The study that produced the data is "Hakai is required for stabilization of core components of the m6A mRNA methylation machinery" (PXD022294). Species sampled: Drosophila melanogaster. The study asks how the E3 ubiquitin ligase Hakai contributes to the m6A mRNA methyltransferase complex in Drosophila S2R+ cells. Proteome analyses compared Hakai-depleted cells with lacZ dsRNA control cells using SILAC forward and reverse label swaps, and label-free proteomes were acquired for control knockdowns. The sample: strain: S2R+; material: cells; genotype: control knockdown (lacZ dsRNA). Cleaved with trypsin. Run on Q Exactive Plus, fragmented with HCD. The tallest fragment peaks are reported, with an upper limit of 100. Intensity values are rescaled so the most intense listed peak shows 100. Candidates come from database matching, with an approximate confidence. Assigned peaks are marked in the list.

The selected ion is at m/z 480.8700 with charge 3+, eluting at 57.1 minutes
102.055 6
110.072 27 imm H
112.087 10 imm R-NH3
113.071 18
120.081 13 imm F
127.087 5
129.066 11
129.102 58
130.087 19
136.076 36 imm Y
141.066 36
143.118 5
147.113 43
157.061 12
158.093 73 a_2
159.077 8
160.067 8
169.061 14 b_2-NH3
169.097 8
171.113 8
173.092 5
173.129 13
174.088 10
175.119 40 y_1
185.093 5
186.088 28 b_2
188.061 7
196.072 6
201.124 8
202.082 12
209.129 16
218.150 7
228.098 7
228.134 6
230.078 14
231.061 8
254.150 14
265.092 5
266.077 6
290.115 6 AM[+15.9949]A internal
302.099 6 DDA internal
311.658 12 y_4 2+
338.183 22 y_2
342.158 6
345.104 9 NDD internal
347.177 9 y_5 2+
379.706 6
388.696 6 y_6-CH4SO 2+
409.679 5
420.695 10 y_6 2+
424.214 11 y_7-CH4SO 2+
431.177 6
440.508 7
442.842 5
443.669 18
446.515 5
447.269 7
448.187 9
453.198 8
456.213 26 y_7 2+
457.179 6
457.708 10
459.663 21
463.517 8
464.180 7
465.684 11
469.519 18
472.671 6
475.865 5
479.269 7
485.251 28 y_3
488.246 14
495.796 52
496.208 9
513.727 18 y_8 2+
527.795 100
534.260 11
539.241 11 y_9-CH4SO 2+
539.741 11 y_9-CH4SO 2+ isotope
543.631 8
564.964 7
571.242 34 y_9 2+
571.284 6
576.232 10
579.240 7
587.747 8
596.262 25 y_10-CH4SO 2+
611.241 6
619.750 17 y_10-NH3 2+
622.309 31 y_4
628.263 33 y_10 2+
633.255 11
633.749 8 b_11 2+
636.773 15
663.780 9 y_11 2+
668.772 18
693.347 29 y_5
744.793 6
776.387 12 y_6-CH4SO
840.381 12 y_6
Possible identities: {"NANDDAM[+15.9949]AHFYR": "high"}
Precursor error: -0.4 ppm
Intensity explained: 42%
Bonds covered: 11 of 11
Source protein: Ectopic P granules protein 5 homolog (Epg5, Q9VE34)
Location: 1257-1268
Protein's organism: Drosophila melanogaster
Neutral mass: 1439.588 Da